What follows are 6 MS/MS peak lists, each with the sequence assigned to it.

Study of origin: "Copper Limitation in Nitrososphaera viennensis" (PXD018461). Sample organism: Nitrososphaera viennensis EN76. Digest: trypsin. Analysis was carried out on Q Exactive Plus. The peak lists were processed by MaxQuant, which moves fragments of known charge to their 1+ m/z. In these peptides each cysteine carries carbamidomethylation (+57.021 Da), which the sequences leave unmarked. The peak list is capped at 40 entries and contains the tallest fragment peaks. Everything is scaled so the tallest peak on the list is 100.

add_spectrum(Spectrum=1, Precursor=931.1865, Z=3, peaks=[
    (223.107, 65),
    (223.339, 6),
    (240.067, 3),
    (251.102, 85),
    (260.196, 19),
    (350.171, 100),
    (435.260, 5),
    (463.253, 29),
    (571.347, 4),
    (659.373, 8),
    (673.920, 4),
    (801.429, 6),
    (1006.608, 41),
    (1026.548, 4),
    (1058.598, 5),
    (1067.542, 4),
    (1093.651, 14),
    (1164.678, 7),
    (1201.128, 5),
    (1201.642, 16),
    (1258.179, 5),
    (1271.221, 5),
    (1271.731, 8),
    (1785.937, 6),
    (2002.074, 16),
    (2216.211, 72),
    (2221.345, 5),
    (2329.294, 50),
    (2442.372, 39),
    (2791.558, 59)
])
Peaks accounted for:
* 350.17 = b3
* 251.10 = b2
* 2216.21 = y20
* 223.11 = a2
* 2791.56 = p
* 2329.29 = y21
* 1006.61 = y9
* 2442.37 = y22
* 463.25 = b4
* 260.20 = y2
* 1201.64 = b22-NH3(2+)
* 2002.07 = y18
* 1093.65 = y10
* 659.37 = b6-H2O
* 1271.73 = y23(2+) M+1
* 1164.68 = y11
* 1785.94 = b16
* 1258.18 = b23-NH3(2+)
* 1271.22 = y23(2+)
* 435.26 = a4
* 1201.13 = b22-H2O(2+)
* 1067.54 = b19(2+)
ID: SYVLLTIHRVENTTASPHNLATIIK, 0.90
Mass error: -0.6 ppm
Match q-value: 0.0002
Protein match: UDP-N-acetylglucosamine 2-epimerase (NVIE_008910, A0A060HEM0)
Protein positions: 197-221
Organism: Nitrososphaera viennensis

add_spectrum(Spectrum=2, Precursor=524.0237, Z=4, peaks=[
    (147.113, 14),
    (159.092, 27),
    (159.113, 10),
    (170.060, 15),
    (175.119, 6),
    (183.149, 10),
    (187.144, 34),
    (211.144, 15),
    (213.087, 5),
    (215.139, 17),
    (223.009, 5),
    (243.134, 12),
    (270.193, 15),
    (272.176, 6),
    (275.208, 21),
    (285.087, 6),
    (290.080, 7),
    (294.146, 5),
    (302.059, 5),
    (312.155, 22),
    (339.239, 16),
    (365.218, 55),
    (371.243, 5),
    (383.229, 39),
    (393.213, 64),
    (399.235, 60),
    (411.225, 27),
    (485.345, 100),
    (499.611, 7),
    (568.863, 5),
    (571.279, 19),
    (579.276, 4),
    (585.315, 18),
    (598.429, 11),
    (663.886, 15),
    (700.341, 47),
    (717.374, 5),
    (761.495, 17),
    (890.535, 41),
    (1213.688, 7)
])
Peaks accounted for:
* 485.35 = y4
* 399.24 = b3
* 700.34 = b5
* 890.54 = y7
* 187.14 = internal TI-CO
* 159.09 = imm. W
* 275.21 = y2
* 585.32 = b4
* 215.14 = internal TI
* 761.50 = y6
* 339.24 = internal PLK
* 211.14 = internal IP
* 270.19 = b2
* 147.11 = y1
* 243.13 = internal LE
* 598.43 = y5
* 183.15 = internal IP-CO
* 290.08 = internal CE
* 371.24 = a3
ID: RLEWDCETIEYIPLKK, 0.99
Mass error: -0.3 ppm
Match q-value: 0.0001
Protein match: Putative polyketide cyclase/dehydrase (NVIE_027600, A0A060HUD3)
Protein positions: 64-79
Organism: Nitrososphaera viennensis

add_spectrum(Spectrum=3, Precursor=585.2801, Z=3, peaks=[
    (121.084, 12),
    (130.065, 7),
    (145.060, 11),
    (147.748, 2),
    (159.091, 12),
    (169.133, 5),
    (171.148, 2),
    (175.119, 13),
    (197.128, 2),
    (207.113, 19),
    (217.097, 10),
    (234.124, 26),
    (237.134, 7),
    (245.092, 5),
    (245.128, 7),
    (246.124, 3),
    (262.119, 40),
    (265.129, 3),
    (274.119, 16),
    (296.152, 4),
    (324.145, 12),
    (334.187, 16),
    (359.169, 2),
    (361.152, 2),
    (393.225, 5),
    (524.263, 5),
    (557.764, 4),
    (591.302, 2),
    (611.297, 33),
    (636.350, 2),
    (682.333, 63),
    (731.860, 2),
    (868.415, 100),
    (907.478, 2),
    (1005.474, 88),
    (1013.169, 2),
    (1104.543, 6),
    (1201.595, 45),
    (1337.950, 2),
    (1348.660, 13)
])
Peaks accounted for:
* 868.42 = y7
* 1005.47 = y8
* 682.33 = y6
* 1201.60 = y10
* 262.12 = internal FN
* 611.30 = y5
* 234.12 = internal FN-CO
* 334.19 = internal PVH
* 274.12 = b3-H2O
* 1348.66 = y11
* 175.12 = y1
* 159.09 = imm. W
* 324.15 = internal HW
* 145.06 = b2
* 237.13 = internal VH
* 245.13 = internal FP
* 1104.54 = y9
* 393.23 = y3
* 524.26 = y4
* 169.13 = internal PV-CO
* 296.15 = internal HW-CO
* 197.13 = internal PV
* 731.86 = y12(2+)
* 591.30 = internal PVHWA
* 359.17 = internal NFP
ID: GSFNFPVHWASMFAR, 0.99
Mass error: -0.6 ppm
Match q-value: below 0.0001
Protein match: Acetoacetyl-CoA thiolase or ketoacyl-CoA thiolase (NVIE_004940, A0A060HD78)
Protein positions: 122-136
Organism: Nitrososphaera viennensis

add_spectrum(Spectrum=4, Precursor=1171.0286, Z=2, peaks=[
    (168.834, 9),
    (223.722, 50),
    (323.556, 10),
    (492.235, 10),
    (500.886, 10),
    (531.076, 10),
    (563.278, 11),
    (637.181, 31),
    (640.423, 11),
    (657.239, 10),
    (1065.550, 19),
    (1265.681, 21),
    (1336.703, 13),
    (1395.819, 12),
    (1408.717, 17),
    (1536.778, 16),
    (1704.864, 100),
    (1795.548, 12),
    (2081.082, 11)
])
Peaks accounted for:
* 1704.86 = y16
* 637.18 = b6
* 1265.68 = y11
* 1065.55 = y9
* 1536.78 = y14
* 1336.70 = y12
* 563.28 = y5
* 492.24 = y4
ID: M[Oxidation]DGSDDPAEAASLFLELASETR, 0.90
Mass error: -0.0 ppm
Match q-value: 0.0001
Protein match: Putative Transcriptional regulator (NVIE_014200, A0A060HK38)
Protein positions: 1-22
Organism: Nitrososphaera viennensis

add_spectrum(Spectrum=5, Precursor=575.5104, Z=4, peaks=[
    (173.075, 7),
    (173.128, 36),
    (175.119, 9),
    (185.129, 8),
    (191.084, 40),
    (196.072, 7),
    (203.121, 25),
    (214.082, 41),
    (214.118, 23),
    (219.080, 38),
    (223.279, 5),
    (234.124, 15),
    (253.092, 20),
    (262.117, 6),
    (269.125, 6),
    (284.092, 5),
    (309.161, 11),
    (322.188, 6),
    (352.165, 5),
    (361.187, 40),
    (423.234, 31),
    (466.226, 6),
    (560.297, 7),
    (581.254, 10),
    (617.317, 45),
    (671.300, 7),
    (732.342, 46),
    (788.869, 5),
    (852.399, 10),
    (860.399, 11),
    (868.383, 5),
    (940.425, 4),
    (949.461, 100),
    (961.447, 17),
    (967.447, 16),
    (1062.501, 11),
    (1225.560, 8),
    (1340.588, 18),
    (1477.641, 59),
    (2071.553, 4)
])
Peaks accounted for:
* 1477.64 = y12
* 732.34 = y6
* 617.32 = y5
* 214.08 = b3-H2O
* 361.19 = internal VNF
* 191.08 = internal SM-CO
* 219.08 = internal SM
* 423.23 = y3
* 214.12 = internal VN
* 253.09 = internal HD
* 1340.59 = y11
* 961.45 = y8
* 234.12 = internal NF-CO
* 1062.50 = y9
* 309.16 = y5(2+)
* 860.40 = y7
* 175.12 = y1
* 1225.56 = y10
* 560.30 = y4
* 322.19 = y2
* 262.12 = internal NF
* 788.87 = y13(2+)
ID: GSSMVNFVHDYTTQDGHTFR, 0.99
Mass error: +0.0 ppm
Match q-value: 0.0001
Protein match: 30S ribosomal protein S3ae (rps3ae, A0A060HH27)
Protein positions: 107-126
Organism: Nitrososphaera viennensis

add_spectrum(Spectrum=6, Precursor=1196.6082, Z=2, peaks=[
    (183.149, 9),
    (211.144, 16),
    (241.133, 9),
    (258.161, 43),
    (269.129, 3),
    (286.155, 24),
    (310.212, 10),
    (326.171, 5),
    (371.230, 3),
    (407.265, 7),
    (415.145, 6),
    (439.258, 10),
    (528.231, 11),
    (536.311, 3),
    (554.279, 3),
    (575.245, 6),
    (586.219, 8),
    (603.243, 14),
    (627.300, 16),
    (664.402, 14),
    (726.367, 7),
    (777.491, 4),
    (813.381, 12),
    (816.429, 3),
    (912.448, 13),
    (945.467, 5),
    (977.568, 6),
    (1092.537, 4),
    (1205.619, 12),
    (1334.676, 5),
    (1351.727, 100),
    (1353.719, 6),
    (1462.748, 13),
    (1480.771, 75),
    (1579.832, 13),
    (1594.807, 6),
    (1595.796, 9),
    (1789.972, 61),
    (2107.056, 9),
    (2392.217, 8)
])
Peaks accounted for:
* 1351.73 = y11
* 1480.77 = y12
* 1789.97 = y15
* 258.16 = a2
* 286.16 = b2
* 211.14 = internal PL
* 603.24 = b5
* 664.40 = y5
* 1579.83 = y13
* 912.45 = b8
* 1462.75 = y12-H2O
* 813.38 = b7
* 439.26 = internal PLVE
* 310.21 = internal PLV
* 2107.06 = y18
* 183.15 = internal PL-CO
* 2392.22 = p
* 407.27 = y3
* 415.15 = internal SDDP
* 575.25 = a5
* 977.57 = y8
* 326.17 = internal DPL
* 777.49 = y6
* 536.31 = y4
* 371.23 = internal EIK
ID: WVSDDPLVEPNYAEIKEFLK, 0.99
Mass error: +0.8 ppm
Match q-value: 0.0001
Protein match: Alkyl hydroperoxide reductase (NVIE_013750, A0A060HG58)
Protein positions: 150-169
Organism: Nitrososphaera viennensis